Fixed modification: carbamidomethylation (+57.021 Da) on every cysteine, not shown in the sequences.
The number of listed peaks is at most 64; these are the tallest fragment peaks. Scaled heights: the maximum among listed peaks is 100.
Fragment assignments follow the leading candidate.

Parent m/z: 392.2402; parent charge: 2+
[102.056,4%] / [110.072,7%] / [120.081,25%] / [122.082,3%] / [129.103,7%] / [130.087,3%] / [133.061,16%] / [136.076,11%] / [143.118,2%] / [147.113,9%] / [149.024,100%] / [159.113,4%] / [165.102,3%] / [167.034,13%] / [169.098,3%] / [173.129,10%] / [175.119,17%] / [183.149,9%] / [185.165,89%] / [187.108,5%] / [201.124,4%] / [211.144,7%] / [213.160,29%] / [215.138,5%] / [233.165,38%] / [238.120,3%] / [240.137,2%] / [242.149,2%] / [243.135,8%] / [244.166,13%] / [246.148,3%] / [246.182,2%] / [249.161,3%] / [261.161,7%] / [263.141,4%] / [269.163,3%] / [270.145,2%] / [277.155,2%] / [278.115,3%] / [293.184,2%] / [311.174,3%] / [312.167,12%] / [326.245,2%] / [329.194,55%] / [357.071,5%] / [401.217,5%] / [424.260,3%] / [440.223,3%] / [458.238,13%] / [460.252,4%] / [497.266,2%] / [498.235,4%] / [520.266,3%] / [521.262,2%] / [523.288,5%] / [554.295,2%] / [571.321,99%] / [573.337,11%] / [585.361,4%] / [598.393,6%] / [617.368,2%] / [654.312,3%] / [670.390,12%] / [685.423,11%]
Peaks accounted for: 571.321 is y5, 185.165 is a2, 329.194 is y3, 213.160 is b2, 175.119 is y1, 458.238 is y4, 312.167 is y3-NH3, 670.390 is y6, 243.135 is internal LE, 215.138 is internal LE-CO, 102.056 is Imm-E, 440.223 is y4-H2O, 277.155 is y5-H2O(2+), 326.245 is b3, 554.295 is y5-NH3
Rank 1: LVLEPGR 80% / something else 20%
Observed mass: 782.466 Da

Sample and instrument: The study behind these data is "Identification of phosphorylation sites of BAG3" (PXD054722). Organism of origin: Homo sapiens. The study asks which BAG3 residues are phosphorylated by CaMKII, a kinase activated during proteasome inhibition. FLAG-tagged BAG3 was co-expressed in HEK293 cells with an empty Myc vector or with CaMKIIβ or CaMKIIδ (D-S) Myc constructs. BAG3 was then immunopurified and its phosphosites were mapped by LC-MS/MS. Experimental condition: strain: HEK293; material: cells; genotype: BAG3-FLAG + CaMKIIβ(D-S)-Myc overexpression; extract: anti-FLAG immunoprecipitate, BAG3 gel band, trypsin digest. Digested with trypsin. Instrument and fragmentation method: Q Exactive, HCD.